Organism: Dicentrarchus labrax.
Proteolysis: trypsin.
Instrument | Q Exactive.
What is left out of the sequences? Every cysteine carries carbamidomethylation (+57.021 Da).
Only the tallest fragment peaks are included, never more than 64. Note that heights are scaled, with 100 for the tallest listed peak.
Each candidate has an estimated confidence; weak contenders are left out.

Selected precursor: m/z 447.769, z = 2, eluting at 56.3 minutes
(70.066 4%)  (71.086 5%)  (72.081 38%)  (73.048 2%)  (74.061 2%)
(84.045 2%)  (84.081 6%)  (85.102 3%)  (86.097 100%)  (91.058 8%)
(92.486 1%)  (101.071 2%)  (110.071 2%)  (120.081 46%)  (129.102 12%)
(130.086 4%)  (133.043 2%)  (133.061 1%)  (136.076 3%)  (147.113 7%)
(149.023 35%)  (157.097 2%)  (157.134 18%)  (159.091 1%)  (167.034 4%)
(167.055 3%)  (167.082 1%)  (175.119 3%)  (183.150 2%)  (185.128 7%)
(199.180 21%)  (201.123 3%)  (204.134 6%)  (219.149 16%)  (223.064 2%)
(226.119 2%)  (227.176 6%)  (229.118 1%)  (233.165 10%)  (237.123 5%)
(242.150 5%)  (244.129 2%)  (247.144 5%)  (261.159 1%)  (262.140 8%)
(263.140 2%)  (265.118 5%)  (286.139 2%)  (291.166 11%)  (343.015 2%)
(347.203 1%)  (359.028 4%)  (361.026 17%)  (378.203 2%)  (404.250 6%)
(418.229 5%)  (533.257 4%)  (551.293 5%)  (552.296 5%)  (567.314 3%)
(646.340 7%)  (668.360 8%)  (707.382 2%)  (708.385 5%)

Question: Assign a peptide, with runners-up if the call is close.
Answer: LLTYLSGK [0.99]

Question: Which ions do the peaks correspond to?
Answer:
  74.061 immonium T
  84.081 immonium K-NH3
  86.097 immonium L/I
  129.102 y1-H2O+
  130.086 y1-NH3+
  136.076 immonium Y
  147.113 y1+
  199.180 a2+
  204.134 y2+
  227.176 b2+
  291.166 y3+
  378.203 internal LTY
  404.250 y4+
  567.314 y5+
  668.360 y6+
Probable second peptide in the scan: AIGVGFATR (2+), giving y1+ 175.119, b2+ 185.128, b3+ 242.150, y3+ 347.203, y5+ 551.293, y7+ 707.382